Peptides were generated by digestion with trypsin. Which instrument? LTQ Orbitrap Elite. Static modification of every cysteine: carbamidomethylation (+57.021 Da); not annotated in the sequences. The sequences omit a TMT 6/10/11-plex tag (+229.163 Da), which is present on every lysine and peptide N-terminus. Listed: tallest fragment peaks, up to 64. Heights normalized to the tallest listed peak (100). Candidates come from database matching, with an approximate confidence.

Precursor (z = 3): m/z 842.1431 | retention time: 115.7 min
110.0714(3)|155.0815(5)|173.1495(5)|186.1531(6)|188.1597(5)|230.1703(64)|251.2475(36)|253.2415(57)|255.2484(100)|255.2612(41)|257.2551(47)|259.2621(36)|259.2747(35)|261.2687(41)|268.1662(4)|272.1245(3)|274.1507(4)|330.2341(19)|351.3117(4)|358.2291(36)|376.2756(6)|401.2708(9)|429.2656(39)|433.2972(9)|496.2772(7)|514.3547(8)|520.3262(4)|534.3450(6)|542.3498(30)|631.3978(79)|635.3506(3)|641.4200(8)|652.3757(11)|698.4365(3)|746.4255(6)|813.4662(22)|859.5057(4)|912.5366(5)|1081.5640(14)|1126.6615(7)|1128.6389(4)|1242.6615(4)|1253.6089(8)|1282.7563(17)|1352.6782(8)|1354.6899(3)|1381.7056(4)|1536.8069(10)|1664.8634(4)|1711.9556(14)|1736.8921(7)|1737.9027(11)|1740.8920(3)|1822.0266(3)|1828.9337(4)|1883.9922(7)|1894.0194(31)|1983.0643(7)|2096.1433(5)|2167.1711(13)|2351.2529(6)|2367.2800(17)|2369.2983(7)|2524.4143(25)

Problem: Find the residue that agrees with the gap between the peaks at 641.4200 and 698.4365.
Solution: The step is 57.0165; glycine (G) has residue mass 57.0215 and matches it.

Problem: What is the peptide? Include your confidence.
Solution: {"QAIVGDVNTDRPGLLDPTGK": "99%"}

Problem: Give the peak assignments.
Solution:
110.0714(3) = ?|155.0815(5) = ?|173.1495(5) = ?|186.1531(6) = ?|188.1597(5) = ?|230.1703(64) = cleaved tag|251.2475(36) = ?|253.2415(57) = ?|255.2484(100) = ?|255.2612(41) = ?|257.2551(47) = ?|259.2621(36) = ?|259.2747(35) = ?|261.2687(41) = ?|268.1662(4) = internal PGL|272.1245(3) = internal VGD|274.1507(4) = ?|330.2341(19) = a1|351.3117(4) = ?|358.2291(36) = b1|376.2756(6) = y1|401.2708(9) = a2|429.2656(39) = b2|433.2972(9) = y2|496.2772(7) = internal PGLLD|514.3547(8) = a3|520.3262(4) = ?|534.3450(6) = y3|542.3498(30) = b3|631.3978(79) = y4|635.3506(3) = ?|641.4200(8) = b4|652.3757(11) = ?|698.4365(3) = b5|746.4255(6) = y5|813.4662(22) = b6|859.5057(4) = y6|912.5366(5) = b7|1081.5640(14) = ?|1126.6615(7) = y9|1128.6389(4) = ?|1242.6615(4) = b10|1253.6089(8) = ?|1282.7563(17) = y10|1352.6782(8) = ?|1354.6899(3) = ?|1381.7056(4) = ?|1536.8069(10) = ?|1664.8634(4) = ?|1711.9556(14) = y14|1736.8921(7) = ?|1737.9027(11) = ?|1740.8920(3) = ?|1822.0266(3) = ?|1828.9337(4) = ?|1883.9922(7) = y16|1894.0194(31) = b16|1983.0643(7) = y17|2096.1433(5) = y18|2167.1711(13) = y19|2351.2529(6) = ?|2367.2800(17) = ?|2369.2983(7) = ?|2524.4143(25) = precursor

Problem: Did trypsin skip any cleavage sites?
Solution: None present.

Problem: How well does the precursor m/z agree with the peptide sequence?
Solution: The calculated m/z is 842.1427, so the error is +0.5 ppm.